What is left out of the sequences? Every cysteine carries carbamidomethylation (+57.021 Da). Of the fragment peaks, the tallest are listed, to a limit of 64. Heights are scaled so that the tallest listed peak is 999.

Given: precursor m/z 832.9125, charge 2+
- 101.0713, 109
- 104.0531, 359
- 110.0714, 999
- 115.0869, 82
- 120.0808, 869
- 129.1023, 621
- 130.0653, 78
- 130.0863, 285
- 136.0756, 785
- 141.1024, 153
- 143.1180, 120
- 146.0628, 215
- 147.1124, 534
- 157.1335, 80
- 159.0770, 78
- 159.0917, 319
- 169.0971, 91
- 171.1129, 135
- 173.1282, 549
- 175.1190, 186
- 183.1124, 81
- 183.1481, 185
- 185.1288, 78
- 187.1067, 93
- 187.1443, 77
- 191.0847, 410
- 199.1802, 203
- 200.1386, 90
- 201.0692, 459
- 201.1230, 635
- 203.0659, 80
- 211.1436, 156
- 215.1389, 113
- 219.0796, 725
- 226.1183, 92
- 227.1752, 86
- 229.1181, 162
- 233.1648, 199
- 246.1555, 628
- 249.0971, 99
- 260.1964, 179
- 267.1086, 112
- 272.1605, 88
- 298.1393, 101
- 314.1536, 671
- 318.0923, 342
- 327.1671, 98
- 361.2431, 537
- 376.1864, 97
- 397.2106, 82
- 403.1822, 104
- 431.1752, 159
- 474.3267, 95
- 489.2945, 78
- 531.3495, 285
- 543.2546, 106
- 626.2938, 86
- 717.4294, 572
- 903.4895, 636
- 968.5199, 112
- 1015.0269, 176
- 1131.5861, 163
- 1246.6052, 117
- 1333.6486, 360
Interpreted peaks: 147.1124 y1 +K; 260.1964 y2 +L; 361.2431 y3 +T; 474.3267 y4 +I; 531.3495 y5 +G; 717.4294 y6 +W; 903.4895 y8 +AD; 1333.6486 y12; 219.0796 b2 +MS; 129.1023 y1-H2O; 130.0863 y1-NH3; 201.0692 b2-H2O; 314.1536 b3-H2O; 191.0847 a2; 272.1605 int. GIT; 318.0923 int. SDD; 403.1822 int. SISD; 431.1752 int. ISDD; 104.0531 imm(M); 159.0917 imm(W)
Interpretation: MSISDDIADWGITLK
Confidence: 0.99
Modified residues: none | Formula: C73H117N17O25S | Mass error: -1.4 ppm | Bonds covered: 9 of 14 | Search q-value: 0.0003 | Order taken from the database: M1-S2, S4-I7, A8-D9

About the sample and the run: Protein cleavage by trypsin. Tandem mass spectra were obtained on Q Exactive. Fragments with a clear isotope pattern were recalculated as singly charged ions.